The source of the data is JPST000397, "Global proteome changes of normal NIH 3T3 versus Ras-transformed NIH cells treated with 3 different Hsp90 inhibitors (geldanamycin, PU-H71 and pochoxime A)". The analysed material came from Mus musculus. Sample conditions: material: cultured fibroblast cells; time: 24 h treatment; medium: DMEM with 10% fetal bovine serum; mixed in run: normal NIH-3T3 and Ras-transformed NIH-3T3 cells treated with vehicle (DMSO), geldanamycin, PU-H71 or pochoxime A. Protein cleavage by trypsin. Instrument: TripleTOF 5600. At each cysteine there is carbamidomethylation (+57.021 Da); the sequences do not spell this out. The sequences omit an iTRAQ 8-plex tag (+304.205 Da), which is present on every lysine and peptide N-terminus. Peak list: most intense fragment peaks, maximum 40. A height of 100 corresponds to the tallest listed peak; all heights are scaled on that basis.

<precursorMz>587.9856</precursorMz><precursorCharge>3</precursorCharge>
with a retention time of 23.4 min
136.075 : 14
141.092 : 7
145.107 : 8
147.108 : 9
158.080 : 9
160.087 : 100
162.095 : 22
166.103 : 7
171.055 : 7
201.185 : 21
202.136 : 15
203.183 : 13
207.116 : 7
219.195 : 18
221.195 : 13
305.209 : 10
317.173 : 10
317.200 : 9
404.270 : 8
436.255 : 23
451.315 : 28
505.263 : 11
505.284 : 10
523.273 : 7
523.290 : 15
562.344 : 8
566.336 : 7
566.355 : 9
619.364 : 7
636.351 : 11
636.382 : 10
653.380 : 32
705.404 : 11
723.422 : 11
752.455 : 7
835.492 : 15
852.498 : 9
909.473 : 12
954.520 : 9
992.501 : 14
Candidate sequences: {"MSISEGTVSDK": "high, 99%"}
Modified residues: only the fixed ones | Chemical formula: C60[13C]14H128N18[15N]2O26S | Precursor mass error: -5.1 ppm | Bonds covered: 8 of 10 | From protein: Microtubule-associated protein 1B (Map1b, P14873) | Protein positions: 1515-1525 | Neutral mass: 1760.935 Da | Order taken from the database: S4-G6
What each peak is:
b1	436.255
y1	451.315
b2-H2O	505.284
b2	523.290
y2	566.336
y3-NH3	636.351
b3	636.382
y3	653.380
b4-H2O	705.404
y4	752.455
y5-H2O	835.492
b6	909.473
b7-H2O	992.501